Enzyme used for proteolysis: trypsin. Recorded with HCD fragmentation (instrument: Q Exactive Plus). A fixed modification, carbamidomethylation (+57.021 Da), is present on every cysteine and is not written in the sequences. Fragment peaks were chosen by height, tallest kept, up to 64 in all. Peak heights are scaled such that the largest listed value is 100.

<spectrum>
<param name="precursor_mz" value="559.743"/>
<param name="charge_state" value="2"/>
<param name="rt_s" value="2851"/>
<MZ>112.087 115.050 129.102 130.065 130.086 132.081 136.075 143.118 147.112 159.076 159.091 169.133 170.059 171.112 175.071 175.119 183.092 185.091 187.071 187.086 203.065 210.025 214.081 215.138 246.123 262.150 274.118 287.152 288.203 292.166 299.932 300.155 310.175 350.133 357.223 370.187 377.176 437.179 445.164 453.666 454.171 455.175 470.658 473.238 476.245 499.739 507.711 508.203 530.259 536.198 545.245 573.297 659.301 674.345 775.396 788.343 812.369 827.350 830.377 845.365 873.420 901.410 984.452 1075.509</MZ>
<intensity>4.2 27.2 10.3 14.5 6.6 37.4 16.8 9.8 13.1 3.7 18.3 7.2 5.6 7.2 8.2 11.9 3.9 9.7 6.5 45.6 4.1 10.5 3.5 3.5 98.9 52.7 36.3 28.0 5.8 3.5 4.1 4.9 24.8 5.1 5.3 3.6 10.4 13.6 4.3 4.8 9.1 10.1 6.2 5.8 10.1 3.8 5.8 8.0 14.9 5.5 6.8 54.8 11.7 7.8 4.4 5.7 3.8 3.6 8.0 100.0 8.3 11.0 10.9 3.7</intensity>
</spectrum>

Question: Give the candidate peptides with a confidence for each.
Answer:
  SWGEEGYYK	near certain, 99%

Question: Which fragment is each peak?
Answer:
129.102 → y1-H2O
130.086 → y1-NH3
136.075 → immonium Y
147.112 → y1
159.091 → immonium W
246.123 → a2
274.118 → b2
292.166 → y2-H2O
310.175 → y2
350.133 → internal-EGY
473.238 → y3
507.711 → y8-NH3²⁺
530.259 → y4
659.301 → y5
788.343 → y6
827.350 → y7-H2O
845.365 → y7

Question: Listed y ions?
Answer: y1, y2, y3, y4, y5, y6 and y7.

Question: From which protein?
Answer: Uncharacterized protein (MARPO_0122s0009, A0A2R6W9Q0), residues 342 to 350.

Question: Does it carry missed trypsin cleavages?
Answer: Missed cleavages: none.